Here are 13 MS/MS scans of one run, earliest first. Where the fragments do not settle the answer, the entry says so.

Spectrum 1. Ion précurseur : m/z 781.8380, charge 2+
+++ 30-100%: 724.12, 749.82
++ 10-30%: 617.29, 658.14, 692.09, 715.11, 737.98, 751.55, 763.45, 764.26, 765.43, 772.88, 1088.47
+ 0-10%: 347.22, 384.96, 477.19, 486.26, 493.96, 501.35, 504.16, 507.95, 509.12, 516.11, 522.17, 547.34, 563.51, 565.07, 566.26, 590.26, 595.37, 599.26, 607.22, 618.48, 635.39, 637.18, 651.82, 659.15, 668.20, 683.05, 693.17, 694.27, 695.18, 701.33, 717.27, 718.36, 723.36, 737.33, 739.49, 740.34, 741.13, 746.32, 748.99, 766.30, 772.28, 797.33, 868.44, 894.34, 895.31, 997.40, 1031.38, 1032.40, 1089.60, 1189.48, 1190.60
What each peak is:
y(3) +GRD	347.22
y(5) +AM[+15.9949]	565.07
y(8) +EAE	894.34
y(9) +H	1031.38
y(10) +G	1088.47
y(11) +T	1189.48
y(11)^2	595.37
y(14)^2 +GSI	724.12
b(7)	668.20
b(8) +E	797.33
b(9) +A	868.44
b(10) +E	997.40
y(4)-NH3	477.19
b(14)^2 or y(14)-H2O^2	715.11
prec-H2O^2	772.28
y(5) 13C	566.26
y(8) 13C	895.31
y(9) 13C	1032.40
y(10) 13C	1089.60
y(11) 13C	1190.60
Peptide call: DGSITGHEAEAM[+15.9949]GRD via the M+1 peak, secure

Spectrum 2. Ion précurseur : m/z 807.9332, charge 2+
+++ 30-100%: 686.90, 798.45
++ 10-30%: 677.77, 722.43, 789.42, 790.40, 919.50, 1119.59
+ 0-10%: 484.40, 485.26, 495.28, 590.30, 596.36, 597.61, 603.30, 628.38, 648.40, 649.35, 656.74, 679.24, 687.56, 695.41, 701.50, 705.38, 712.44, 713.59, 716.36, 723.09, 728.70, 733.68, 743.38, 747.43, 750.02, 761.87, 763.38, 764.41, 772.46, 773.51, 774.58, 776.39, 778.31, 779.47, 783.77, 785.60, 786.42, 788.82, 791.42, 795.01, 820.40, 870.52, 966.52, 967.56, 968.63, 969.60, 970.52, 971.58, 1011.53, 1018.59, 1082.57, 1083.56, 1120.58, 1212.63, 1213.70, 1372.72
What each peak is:
y(6)	590.30
y(7) +D	705.38
y(8) +D	820.40
y(9) +V	919.50
y(10) +V	1018.59
y(11) +T	1119.59
y(14) +PGV	1372.72
y(14)^2	686.90
y(15)^2 +A	722.43
b(6)	495.28
b(7) +T	596.36
b(8) +V	695.41
y(14)-H2O^2	677.77
b(9)-H2O	776.39
prec-H2O^2	798.45
y(11) 13C	1120.58
Peptide call: VAAPGVTVVDDGTLSGR via the M+1 peak, secure

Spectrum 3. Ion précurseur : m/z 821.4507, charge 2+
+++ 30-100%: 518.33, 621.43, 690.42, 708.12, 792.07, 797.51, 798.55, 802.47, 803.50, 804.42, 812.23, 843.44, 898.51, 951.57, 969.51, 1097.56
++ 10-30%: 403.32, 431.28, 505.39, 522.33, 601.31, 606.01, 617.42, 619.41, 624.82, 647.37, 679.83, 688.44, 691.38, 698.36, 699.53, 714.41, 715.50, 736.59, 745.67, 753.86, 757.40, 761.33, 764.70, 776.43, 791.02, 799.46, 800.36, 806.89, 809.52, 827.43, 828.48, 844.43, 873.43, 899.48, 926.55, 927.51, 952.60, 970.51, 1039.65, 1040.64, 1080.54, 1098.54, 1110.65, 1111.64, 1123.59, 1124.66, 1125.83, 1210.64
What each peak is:
y(6)	518.33
y(8) +GD	690.42
y(9) +H	827.43
y(10) +A	898.51
y(11) +A	969.51
y(12) +Q	1097.56
y(15)^2 +GFL	708.12
b(9)	951.57
b(11) +GD	1123.59
y(12)-NH3	1080.54
b(8)-NH3	797.51
a(4)	403.32
a(7)	715.50
y(5) or b(4)	431.28
y(13)^2 or b(12)^2	606.01
y(13) or b(12)	1210.64
prec-H2O^2	812.23
y(8) 13C	691.38
b(8)-NH3 13C	798.55
y(9) 13C	828.48
y(10) 13C	899.48
b(9) 13C	952.60
y(11) 13C	970.51
y(12) 13C	1098.54
b(11) 13C	1124.66
Peptide call: LLGFLQAAHGDSAGGVK via the M+1 peak, secure

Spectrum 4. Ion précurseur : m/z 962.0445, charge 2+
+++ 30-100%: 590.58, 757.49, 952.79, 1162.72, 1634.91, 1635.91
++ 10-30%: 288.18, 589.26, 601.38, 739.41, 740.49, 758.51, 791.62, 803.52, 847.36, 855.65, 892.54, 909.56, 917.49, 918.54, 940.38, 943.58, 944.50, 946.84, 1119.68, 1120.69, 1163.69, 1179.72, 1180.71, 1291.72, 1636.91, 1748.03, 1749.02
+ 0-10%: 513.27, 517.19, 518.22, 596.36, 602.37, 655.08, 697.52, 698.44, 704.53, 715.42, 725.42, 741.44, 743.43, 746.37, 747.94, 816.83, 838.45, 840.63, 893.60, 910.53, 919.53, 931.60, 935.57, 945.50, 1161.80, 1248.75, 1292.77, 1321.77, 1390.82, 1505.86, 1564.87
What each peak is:
y(2) +IR	288.18
y(5) +LAE	601.38
y(6) +R	757.49
y(10)	1179.72
y(10)^2	590.58
y(11)^2 +E	655.08
y(12)^2 +V	704.53
y(13)^2 +S	747.94
y(14)^2 +S	791.62
y(15)^2 +Q	855.65
b(7)	743.43
b(8) +P	840.63
b(12)	1321.77
b(14) +LA	1505.86
b(15) +E	1634.91
b(16) +I	1748.03
y(6)-NH3	740.49
y(10)-NH3	1162.72
y(11)-NH3	1291.72
y(12)-NH3	1390.82
y(14)-NH3	1564.87
b(6)-H2O	596.36
b(7)-H2O	725.42
b(9)-H2O	935.57
a(7)	715.42
prec-H2O^2	952.79
y(5) 13C	602.37
y(6)-NH3 13C	741.44
y(6) 13C	758.51
y(10)-NH3 13C	1163.69
y(10) 13C	1180.71
y(11)-NH3 13C	1292.77
b(15) 13C	1635.91
b(16) 13C	1749.02
Peptide call: IVQSSVEPLPDRLAEIR via the M+1 peak, secure

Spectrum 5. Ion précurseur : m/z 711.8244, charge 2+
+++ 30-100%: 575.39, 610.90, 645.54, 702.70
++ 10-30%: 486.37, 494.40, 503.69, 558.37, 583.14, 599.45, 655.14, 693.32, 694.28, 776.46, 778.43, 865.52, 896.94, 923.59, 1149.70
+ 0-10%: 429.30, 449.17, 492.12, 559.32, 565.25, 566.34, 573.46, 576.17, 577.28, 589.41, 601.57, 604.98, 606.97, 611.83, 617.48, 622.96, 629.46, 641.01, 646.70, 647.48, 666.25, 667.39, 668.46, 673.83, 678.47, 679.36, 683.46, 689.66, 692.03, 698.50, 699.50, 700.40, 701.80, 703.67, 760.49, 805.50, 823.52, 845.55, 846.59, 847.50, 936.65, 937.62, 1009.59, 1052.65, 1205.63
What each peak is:
y(5)	558.37
y(6) +S	645.54
y(7) +M	776.46
y(8) +F	923.59
y(9) +E	1052.65
y(10) +P	1149.70
y(10)^2	575.39
y(11)^2 +A	610.90
y(12)^2 +D	668.46
b(6)	647.48
b(7) +M	778.43
b(8) +S	865.52
b(11) +PGW	1205.63
b(6)-H2O	629.46
b(7)-H2O	760.49
prec-H2O^2	702.70
y(5) 13C	559.32
y(6) 13C	646.70
Peptide call: SDAPEFMSPGWAK, secure

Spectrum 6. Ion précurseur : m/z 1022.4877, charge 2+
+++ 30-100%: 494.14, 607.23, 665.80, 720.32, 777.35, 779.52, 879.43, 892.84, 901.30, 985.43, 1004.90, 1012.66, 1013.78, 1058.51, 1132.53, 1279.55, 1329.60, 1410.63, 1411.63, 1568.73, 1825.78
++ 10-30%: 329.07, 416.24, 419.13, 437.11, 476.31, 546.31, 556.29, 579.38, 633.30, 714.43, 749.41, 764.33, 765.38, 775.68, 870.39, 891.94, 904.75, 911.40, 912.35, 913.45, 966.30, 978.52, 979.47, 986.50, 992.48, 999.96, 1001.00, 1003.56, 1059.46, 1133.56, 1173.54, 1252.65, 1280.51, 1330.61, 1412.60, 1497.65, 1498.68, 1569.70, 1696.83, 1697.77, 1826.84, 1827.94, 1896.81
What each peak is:
y(5)	546.31
y(6) +S	633.30
y(7) +M	764.33
y(8) +F	911.40
y(9) +F	1058.51
y(10) +D	1173.54
y(11) +R	1329.60
y(11)^2	665.80
y(13)^2 +LD	779.52
y(15)^2 +QD	901.30
b(6)	714.43
b(7) +R	870.39
b(8) +D	985.43
b(9) +F	1132.53
b(10) +F	1279.55
b(11) +M	1410.63
b(12) +S	1497.65
b(12)^2	749.41
b(13) +A	1568.73
b(14) +Q	1696.83
b(15) +E	1825.78
b(15)^2	913.45
b(16) +A	1896.81
y(3)-H2O	329.07
y(15)-H2O^2	891.94
prec-H2O^2	1012.66
prec-NH3^2	1013.78
y(7) 13C	765.38
y(8) 13C	912.35
b(8) 13C	986.50
y(9) 13C	1059.46
b(9) 13C	1133.56
b(10) 13C	1280.51
y(11) 13C	1330.61
b(11) 13C	1411.63
b(12) 13C	1498.68
b(13) 13C	1569.70
b(14) 13C	1697.77
b(15) 13C	1826.84
Peptide call: IEQDLDRDFFMSAQEAK via the M+1 peak, secure

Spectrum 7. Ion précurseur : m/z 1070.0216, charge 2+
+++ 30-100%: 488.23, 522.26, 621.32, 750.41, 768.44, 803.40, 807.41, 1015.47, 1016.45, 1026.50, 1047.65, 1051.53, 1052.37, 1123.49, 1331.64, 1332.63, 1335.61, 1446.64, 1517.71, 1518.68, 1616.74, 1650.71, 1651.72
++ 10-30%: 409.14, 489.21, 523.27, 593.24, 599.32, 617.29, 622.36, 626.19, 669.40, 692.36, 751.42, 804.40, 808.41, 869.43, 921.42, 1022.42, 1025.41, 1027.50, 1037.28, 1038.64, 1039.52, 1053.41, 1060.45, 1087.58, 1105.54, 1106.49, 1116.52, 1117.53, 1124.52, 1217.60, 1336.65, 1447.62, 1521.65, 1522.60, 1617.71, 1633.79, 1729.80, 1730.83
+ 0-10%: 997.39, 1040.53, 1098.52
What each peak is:
y(4)	488.23
y(5) +E	617.29
y(6) +W	803.40
y(8) +PD	1015.47
y(9) +T	1116.52
y(10) +T	1217.60
y(11) +N	1331.64
y(12) +D	1446.64
y(13) +A	1517.71
y(14) +V	1616.74
b(4)	409.14
b(5) +L	522.26
b(6) +V	621.32
b(7) +A	692.36
b(8) +D	807.41
b(9) +N	921.42
b(10) +T	1022.42
b(11) +T	1123.49
b(13) +PD	1335.61
b(14) +W	1521.65
b(15) +E	1650.71
y(5)-H2O	599.32
y(8)-H2O	997.39
y(9)-H2O	1098.52
b(11)-H2O	1105.54
b(15)-NH3	1633.79
a(6)	593.24
y(15) or b(16)-H2O	1729.80
prec-H2O^2	1060.45
y(4) 13C	489.21
b(5) 13C	523.27
b(6) 13C	622.36
y(6) 13C	804.40
b(8) 13C	808.41
y(8) 13C	1016.45
y(9) 13C	1117.53
b(11) 13C	1124.52
y(11) 13C	1332.63
b(13) 13C	1336.65
y(12) 13C	1447.62
y(13) 13C	1518.68
b(14) 13C	1522.60
y(14) 13C	1617.71
b(15) 13C	1651.72
Peptide call: HGDVLVADNTTPDWEPIMK via the M+1 peak, secure

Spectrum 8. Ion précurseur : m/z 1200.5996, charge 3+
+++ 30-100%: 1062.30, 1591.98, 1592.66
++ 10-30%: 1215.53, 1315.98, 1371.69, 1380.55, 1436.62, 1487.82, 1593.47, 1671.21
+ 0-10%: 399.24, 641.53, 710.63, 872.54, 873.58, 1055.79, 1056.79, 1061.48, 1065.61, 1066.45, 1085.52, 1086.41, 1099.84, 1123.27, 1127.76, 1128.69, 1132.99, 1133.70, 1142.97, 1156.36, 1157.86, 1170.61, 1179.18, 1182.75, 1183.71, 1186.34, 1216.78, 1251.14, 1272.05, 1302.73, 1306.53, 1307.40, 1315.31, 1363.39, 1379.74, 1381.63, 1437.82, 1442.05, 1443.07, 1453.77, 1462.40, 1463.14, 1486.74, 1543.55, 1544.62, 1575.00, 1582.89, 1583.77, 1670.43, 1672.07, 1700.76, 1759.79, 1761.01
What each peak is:
y(8)	872.54
y(11) +PAS	1127.76
y(20)^2	1065.61
y(21)^2 +D	1123.27
y(23)^2 +PS	1215.53
y(25)^2 +SL	1315.31
y(26)^2 +E	1379.74
y(27)^2 +I	1436.62
y(28)^2 +T	1486.74
y(29)^2 +I	1543.55
y(30)^2 +P	1591.98
b(11)	1170.61
b(32)^2	1670.43
b(4)-H2O	399.24
y(8) 13C	873.58
y(11) 13C	1128.69
Peptide call: AMTLPITIESLPSDMNAKDEGQEPASPSQKGDIK via the M+1 peak, probable

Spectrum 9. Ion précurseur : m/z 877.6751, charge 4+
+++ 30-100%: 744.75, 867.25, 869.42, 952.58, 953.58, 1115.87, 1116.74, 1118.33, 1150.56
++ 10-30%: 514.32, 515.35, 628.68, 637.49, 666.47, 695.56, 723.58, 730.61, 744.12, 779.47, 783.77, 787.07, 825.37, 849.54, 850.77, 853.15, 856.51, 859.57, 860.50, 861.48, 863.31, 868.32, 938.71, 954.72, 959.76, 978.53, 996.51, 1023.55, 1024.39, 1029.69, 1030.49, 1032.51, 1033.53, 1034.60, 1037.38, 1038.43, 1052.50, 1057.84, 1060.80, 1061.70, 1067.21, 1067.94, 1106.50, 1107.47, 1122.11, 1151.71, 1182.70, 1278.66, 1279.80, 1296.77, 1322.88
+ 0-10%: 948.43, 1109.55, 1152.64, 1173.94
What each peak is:
y(5)	666.47
y(8) +NDH	1032.51
y(10)^2 +QI	637.49
y(16)^2	938.71
y(19)^2 +SGL	1067.21
y(20)^2 +P	1115.87
b(6)	779.47
b(8) +EE	1037.38
b(9) +L	1150.56
b(10) +K	1278.66
b(17)^2	959.76
b(19)^2 +SD	1060.80
b(20)^2 +D	1118.33
y(8) 13C	1033.53
b(8) 13C	1038.43
b(9) 13C	1151.71
b(10) 13C	1279.80
Peptide call: [+43.0058]-SEYTVREELKPSGLDGISDDQINDHWGLYK, outside chance

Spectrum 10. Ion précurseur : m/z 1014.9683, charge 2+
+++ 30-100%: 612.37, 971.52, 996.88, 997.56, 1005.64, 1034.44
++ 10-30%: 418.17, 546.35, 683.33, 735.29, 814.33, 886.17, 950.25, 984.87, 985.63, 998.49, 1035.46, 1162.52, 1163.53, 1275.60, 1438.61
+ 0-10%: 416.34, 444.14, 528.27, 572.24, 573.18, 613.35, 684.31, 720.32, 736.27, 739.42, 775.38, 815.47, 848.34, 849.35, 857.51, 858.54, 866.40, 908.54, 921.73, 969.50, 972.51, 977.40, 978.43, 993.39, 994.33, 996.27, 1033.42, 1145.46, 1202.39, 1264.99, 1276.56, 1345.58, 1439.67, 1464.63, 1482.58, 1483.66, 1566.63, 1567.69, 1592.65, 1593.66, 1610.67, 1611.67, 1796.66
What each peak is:
y(3) +WGR	418.17
y(4) +Q	546.35
y(5) +H	683.33
y(6) +M	814.33
y(7) +Y	977.40
y(8) +G	1034.44
y(9) +Q	1162.52
y(10) +L	1275.60
y(11) +Y	1438.61
y(12) +Q	1566.63
y(13)^2 +F	857.51
y(14)^2 +G	886.17
y(16)^2 +GA	950.25
b(8)	866.40
b(9) +Q	994.33
b(12) +GYM	1345.58
b(13) +H	1482.58
b(14) +Q	1610.67
b(15) +W	1796.66
y(4)-H2O	528.27
y(9)-NH3	1145.46
b(5)-H2O	444.14
b(6)-H2O	572.24
b(7)-H2O	735.29
b(8)-H2O	848.34
b(10)-H2O	1033.42
b(13)-H2O	1464.63
b(14)-H2O	1592.65
prec-H2O^2	1005.64
y(5) 13C	684.31
y(6) 13C	815.47
y(7) 13C	978.43
y(8) 13C	1035.46
y(9) 13C	1163.53
y(10) 13C	1276.56
y(11) 13C	1439.67
b(13) 13C	1483.66
y(12) 13C	1567.69
b(14) 13C	1611.67
Peptide call: EGAGFQYLQGYMHQWGR via the M+1 peak, secure

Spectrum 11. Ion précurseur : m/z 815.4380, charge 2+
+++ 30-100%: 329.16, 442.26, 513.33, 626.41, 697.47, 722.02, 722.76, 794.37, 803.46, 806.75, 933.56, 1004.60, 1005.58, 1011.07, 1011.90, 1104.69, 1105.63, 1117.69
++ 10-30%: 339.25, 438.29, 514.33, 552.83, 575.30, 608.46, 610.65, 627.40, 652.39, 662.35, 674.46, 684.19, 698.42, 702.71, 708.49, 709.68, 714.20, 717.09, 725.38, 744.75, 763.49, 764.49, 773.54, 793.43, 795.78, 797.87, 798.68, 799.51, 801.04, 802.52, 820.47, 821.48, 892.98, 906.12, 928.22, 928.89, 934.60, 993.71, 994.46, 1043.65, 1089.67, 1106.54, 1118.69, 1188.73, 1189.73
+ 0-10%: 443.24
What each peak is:
y(4)	438.29
y(5) +H	575.30
y(6) +S	662.35
y(7) +T	763.49
y(8) +G	820.47
y(9) +I	933.56
y(10) +A	1004.60
y(11) +I	1117.69
y(12) +A	1188.73
b(3) +[+43.0058]-VDA	329.16
b(4) +L	442.26
b(5) +A	513.33
b(6) +I	626.41
b(7) +A	697.47
b(6)-H2O	608.46
prec-H2O^2	806.75
b(4) 13C	443.24
b(5) 13C	514.33
b(6) 13C	627.40
b(7) 13C	698.42
y(7) 13C	764.49
y(9) 13C	934.60
y(10) 13C	1005.58
y(11) 13C	1118.69
y(12) 13C	1189.73
Peptide call: [+43.0058]-VDALAIAIGTSHGAYK, favoured

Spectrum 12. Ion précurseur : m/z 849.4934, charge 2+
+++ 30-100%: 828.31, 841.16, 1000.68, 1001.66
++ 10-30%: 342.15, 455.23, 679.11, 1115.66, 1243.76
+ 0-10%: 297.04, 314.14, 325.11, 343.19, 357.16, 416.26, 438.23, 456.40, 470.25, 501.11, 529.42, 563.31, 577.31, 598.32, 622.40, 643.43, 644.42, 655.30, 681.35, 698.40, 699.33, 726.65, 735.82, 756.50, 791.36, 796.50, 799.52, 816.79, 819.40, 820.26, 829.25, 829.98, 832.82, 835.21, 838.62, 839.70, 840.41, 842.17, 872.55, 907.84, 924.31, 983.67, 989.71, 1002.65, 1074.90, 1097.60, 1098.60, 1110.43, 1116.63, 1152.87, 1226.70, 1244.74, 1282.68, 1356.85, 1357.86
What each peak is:
y(3) +LRK	416.26
y(4) +L	529.42
y(5) +N	643.43
y(6) +L	756.50
y(8) +PF	1000.68
y(9) +D	1115.66
y(10) +Q	1243.76
y(11) +L	1356.85
y(11)^2	679.11
y(12)^2 +I	735.82
y(13)^2 +Q	799.52
b(3) +[+43.0058]-GQI	342.15
b(4) +L	455.23
b(6) +QD	698.40
b(11)	1282.68
y(8)-NH3	983.67
y(9)-H2O	1097.60
y(9)-NH3	1098.60
y(10)-NH3	1226.70
b(3)-NH3	325.11
b(4)-NH3	438.23
b(6)-NH3	681.35
a(3)	314.14
b(4) 13C	456.40
y(5) 13C	644.42
b(6) 13C	699.33
y(8) 13C	1001.66
y(9) 13C	1116.63
y(10) 13C	1244.74
y(11) 13C	1357.86
Peptide call: [+43.0058]-GQILQDPFLNLLRK, probable

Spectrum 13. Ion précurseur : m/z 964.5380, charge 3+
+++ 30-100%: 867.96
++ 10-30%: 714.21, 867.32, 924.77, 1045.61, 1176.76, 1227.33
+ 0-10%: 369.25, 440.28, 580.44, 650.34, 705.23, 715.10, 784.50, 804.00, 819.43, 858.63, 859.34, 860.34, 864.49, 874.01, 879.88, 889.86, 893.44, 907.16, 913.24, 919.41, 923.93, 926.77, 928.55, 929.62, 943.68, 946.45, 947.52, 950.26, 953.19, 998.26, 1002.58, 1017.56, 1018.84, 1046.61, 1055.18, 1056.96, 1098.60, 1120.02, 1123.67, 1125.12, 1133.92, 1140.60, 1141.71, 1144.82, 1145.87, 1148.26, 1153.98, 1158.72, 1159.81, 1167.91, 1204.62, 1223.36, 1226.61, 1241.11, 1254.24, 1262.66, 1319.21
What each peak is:
y(5)	650.34
y(8) +HGV	943.68
y(13)^2	714.21
y(16)^2 +PPI	867.96
y(24)^2	1262.66
b(3) +[+43.0058]-LVL	369.25
b(4) +A	440.28
b(8)	784.50
b(10) +NF	1045.61
b(11) +I	1158.72
b(10) 13C	1046.61
Peptide call: [+43.0058]-LVLATGGENFIPPIPGTDLHGVFSIRK, uncertain

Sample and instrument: The sample was obtained from Acidithiobacillus caldus. Reference proteome of the acidophilic sulfur-oxidising bacterium Acidithiobacillus caldus grown axenically in continuous culture, part of a biomining project studying planktonic and biofilm cells of single and mixed acidophile cultures on chalcopyrite. Sample conditions: strain: DSM 8584; genome: GCF_000175575.2; setting: axenic continuous culture, 38 °C; medium: Mackintosh basal salt medium with 5 mM potassium tetrathionate, pH 2.0. Proteins were proteolysed with trypsin. Measured on LTQ Orbitrap Elite (CID). Fragment masses are of low resolution, good to about 0.5 m/z.